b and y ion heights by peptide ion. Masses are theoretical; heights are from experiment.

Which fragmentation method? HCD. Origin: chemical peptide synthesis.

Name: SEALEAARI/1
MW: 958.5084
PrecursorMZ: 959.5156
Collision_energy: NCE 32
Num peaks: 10
217.0819 20 b2
288.1190 73 b3
359.2401 6 y3
401.2031 35 b4
430.2773 77 y4
530.2457 25 b5
559.3198 7 y5
601.2828 19 b6
743.4410 100 y7
828.4210 52 b8

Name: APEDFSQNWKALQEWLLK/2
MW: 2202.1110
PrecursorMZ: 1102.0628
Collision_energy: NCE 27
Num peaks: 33
147.1128 21 y1
169.0972 14 b2
260.1969 68 y2
298.1397 11 b3
373.2809 67 y3
413.1667 45 b4
559.3602 94 y4
560.2351 55 b5
647.2672 23 b6
688.4028 51 y5
775.3257 40 b7
816.4614 59 y6
822.4489 26 y13++
889.3687 43 b8
895.9830 100 y14++
915.9259 38 b15++
929.5455 50 y7
953.4965 53 y15++
972.4680 82 b16++
1000.5826 93 y8
1018.0178 38 y16++
1029.0100 70 b17++
1066.5442 47 y17++
1075.4480 61 b9
1128.6776 74 y9
1203.5430 45 b10
1274.5801 29 b11
1314.7568 38 y10
1387.6641 41 b12
1428.7998 26 y11
1515.7227 21 b13
1643.8904 15 y13
1644.7653 24 b14

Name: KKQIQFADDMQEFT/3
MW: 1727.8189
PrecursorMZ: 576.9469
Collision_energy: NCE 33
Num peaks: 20
120.0655 87 y1
129.1022 100 b2++
257.1972 5 b2
267.1339 56 y2
385.2558 5 b3
387.2371 2 b6++
396.1765 1 y3
422.7556 2 b7++
480.2691 7 b8++
498.3398 7 b4
537.7825 57 b9++
603.3028 23 b10++
626.3984 8 b5
667.3321 25 b11++
731.8534 21 b12++
773.4669 5 b6
844.5040 3 b7
959.5309 3 b8
1074.5579 7 b9
1205.5983 6 b10

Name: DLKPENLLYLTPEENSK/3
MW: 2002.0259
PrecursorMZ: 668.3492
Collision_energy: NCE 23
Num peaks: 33
147.1128 1 y1
229.1183 2 b2
234.1448 1 y2
348.1878 2 y3
349.1794 2 b6++
352.1665 26 y6++
357.2133 4 b3
402.6903 15 y7++
405.7214 12 b7++
459.2324 2 y8++
462.2635 16 b8++
477.2303 2 y4
540.7640 5 y9++
543.7951 20 b9++
583.3086 1 b5
597.3060 1 y10++
600.3372 8 b10++
606.2729 3 y5
650.8610 19 b11++
697.3515 12 b6
703.3257 100 y6
804.3734 52 y7
810.4356 34 b7
823.9172 1 y14++
887.9647 1 y15++
917.4575 25 y8
923.5197 32 b8
944.5068 1 y16++
1080.5208 25 y9
1086.5830 20 b9
1193.6049 1 y10
1199.6670 5 b10
1300.7147 3 b11

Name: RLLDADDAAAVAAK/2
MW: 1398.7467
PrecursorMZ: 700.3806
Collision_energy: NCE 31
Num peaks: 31
147.1128 38 y1
218.1499 47 y2
270.1924 1 b2
289.1870 53 y3
383.2765 1 b3
388.2554 18 y4
400.2009 2 b7++
435.7194 25 b8++
459.2926 8 y5
471.2380 63 b9++
498.3035 37 b4
506.7565 61 b10++
530.3297 4 y6
556.2908 28 b11++
569.3406 1 b5
591.8093 9 b12++
601.3668 13 y7
627.3279 2 b13++
684.3675 17 b6
716.3937 9 y8
799.3945 31 b7
870.4316 19 b8
902.4578 21 y10
941.4687 37 b9
1012.5058 100 b10
1017.4847 3 y11
1111.5742 41 b11
1130.5688 2 y12
1182.6113 38 b12
1243.6528 2 y13
1253.6484 30 b13

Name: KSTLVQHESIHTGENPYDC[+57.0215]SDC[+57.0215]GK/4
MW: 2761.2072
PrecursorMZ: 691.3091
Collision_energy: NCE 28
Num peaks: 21
204.1343 6 y2
363.6309 7 y6++
364.1649 7 y3
421.1444 4 y7++
479.1919 5 y4
516.5986 5 b14+++
551.2025 38 y9++
554.6129 66 b15+++
566.2239 13 y5
586.9638 24 b16+++
608.2239 7 y10++
630.8384 10 b11++
679.6606 25 b18+++
726.2545 28 y6
774.3943 12 b14++
831.4157 100 b15++
841.2815 83 y7
878.7114 11 y23+++
1004.3448 14 y8
1018.9872 5 b18++
1101.3976 13 y9

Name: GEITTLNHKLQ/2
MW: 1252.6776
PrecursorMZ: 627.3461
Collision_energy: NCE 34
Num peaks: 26
147.0764 60 y1
187.0713 100 b2
260.1605 24 y2
300.1554 42 b3
320.1823 5 y5++
376.7243 11 y6++
388.2554 49 y3
401.2031 27 b4
427.2481 25 y7++
477.7720 53 y8++
497.7694 1 b9++
502.2508 5 b5
525.3143 50 y4
534.3140 29 y9++
554.3115 6 b10++
598.8353 3 y10++
615.3348 2 b6
639.3573 42 y5
729.3777 1 b7
752.4413 28 y6
853.4890 40 y7
866.4366 5 b8
954.5367 55 y8
994.5316 13 b9
1067.6207 9 y9
1107.6157 6 b10

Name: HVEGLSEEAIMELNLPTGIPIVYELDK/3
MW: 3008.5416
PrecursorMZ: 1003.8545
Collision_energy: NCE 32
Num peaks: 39
147.1128 3 y1
237.1346 11 b2
262.1397 5 y2
366.1772 4 b3
375.2238 7 y3
423.1987 1 b4
441.2036 11 b8++
476.7222 29 b9++
488.7711 5 y8++
504.2664 9 y4
533.2642 35 b10++
536.2827 11 b5
598.7844 16 b11++
623.3148 4 b6
663.3057 13 b12++
667.3297 22 y5
672.8741 7 y12++
719.8478 3 b13++
729.4161 2 y13++
752.3574 9 b7
766.3981 16 y6
776.8692 2 b14++
833.4113 23 b15++
879.4822 3 y7
881.4000 19 b8
952.4371 62 b9
976.5350 90 y8
1065.5211 68 b10
1089.6190 4 y9
1146.6405 12 y10
1196.5616 18 b11
1247.6882 7 y11
1325.6042 26 b12
1344.7410 100 y12
1438.6882 6 b13
1457.8250 4 y13
1552.7312 10 b14
1571.8679 3 y14
1665.8153 11 b15